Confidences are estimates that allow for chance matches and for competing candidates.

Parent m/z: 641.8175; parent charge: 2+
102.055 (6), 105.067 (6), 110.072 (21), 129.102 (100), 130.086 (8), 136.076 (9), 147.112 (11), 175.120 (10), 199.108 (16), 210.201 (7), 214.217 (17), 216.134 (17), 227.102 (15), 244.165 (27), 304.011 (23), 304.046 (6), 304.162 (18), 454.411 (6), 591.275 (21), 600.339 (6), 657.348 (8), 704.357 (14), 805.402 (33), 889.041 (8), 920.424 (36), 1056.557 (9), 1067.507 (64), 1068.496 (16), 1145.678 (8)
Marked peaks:
102.055  immonium E
175.120  y1
199.108  b2-NH3
216.134  b2
304.162  y2
591.275  y5
704.357  y6
805.402  y7
920.424  y8
1067.507  y9
Proposed sequence: SKFDTLSAEER
Confidence in the match: 99%
Theoretical neutral mass: 1281.6201 Da
Explained intensity: 43%
Backbone bonds with an ion: 7 of 10
Protein: 2-oxoglutarate-acceptor oxidoreductase subunit OorB (oorB, A0ABN0B8A6)
Position in protein: 230-240
Protein's organism: Helicobacter cinaedi

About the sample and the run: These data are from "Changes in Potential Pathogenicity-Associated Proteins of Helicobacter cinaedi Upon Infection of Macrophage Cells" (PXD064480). The origin of the sample is Helicobacter cinaedi CCUG 18818 = ATCC BAA-847. Conditions of this sample: strain: ATCC BAA-847. The digesting enzyme was trypsin. Spectra were acquired on Q Exactive HF.